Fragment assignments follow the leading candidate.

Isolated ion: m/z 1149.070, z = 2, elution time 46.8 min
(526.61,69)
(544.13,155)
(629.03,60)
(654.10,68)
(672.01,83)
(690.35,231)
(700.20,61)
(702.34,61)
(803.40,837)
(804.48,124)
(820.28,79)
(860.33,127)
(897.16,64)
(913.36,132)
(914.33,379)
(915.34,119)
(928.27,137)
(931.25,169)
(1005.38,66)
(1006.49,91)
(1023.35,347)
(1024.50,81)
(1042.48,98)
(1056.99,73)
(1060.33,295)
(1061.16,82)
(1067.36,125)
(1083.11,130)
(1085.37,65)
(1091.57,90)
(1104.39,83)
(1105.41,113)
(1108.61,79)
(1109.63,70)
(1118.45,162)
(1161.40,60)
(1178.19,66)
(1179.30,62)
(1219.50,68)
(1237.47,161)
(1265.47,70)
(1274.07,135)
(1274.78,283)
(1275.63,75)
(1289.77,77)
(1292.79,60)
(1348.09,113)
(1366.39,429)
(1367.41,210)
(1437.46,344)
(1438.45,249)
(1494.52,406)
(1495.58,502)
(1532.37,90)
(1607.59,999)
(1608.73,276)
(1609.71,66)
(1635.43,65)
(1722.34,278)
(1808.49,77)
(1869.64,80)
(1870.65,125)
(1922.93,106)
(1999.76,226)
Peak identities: y(7) 803.40; y(8) 931.25; y(9) 1060.33; y(10) 1161.40; y(12) 1437.46; y(14) 1607.59; y(16) 1869.64; b(5) 690.35; b(7) 860.33; b(8) 1023.35; b(10) 1237.47; b(11) 1366.39; b(12) 1494.52; b(16) 1922.93; y(8)-H2O 913.36; y(8)-NH3 914.33; b(5)-H2O 672.01; b(8)-H2O 1005.38; b(8)-NH3 1006.49; b(9)-H2O 1118.45; b(10)-H2O 1219.50; y(8)-NH3 M+1 915.34; b(8) M+1 1024.50; y(9) M+1 1061.16; b(11) M+1 1367.41; y(12) M+1 1438.45; y(14) M+1 1608.73
Possible peptides:
* (+57.02)-KLEFDGLYITEQPSEDDIK (prob. 60%)
* KLE(+57.02)FDGLYITEQPSEDDIK (prob. 5%)
The fragments leave the site open.
Neutral mass: 2296.125 Da

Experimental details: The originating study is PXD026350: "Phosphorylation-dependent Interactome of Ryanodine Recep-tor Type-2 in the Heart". The sample originates from Mus musculus. Experimental condition: material: heart ventricle lysate. Digest: trypsin. Instrument: LTQ Orbitrap Discovery (fragmentation by CID). MS2 resolution: low (0.5 m/z tolerance).